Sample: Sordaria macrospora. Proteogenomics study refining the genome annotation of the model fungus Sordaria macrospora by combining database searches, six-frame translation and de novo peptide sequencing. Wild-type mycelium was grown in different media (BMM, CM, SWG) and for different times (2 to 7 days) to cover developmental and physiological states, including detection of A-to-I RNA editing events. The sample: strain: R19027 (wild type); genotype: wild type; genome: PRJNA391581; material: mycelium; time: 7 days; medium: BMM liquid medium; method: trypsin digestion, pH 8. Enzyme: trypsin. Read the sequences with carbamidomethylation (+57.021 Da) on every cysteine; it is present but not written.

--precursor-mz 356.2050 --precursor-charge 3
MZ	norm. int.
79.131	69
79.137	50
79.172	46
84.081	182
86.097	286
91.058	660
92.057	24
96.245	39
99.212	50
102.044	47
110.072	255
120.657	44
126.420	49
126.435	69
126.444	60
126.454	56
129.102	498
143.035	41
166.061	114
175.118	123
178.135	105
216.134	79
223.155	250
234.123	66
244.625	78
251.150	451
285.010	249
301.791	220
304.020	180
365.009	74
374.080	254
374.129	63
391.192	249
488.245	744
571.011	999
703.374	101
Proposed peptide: LHLSKPSER (near certain, 99%)
Modifications: none
Elemental formula: C46H79N15O14
Precursor mass error: +0.1 ppm
Matched intensity: 39%
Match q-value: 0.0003
From protein: Uncharacterized protein (SMACR_03187, A0A8S9A2G1)
Neutral mass: 1065.593 Da
Residues whose order the peaks leave open: L1-H2, S4-K5, S7-E8
Fragment assignments:
mz,ion
84.08,imm(K-NH3)
86.10,imm(L/I)
110.07,imm(H)
175.12,y1
223.16,a2
244.63,y4^2
251.15,b2
391.19,y3
488.25,y4
703.37,y6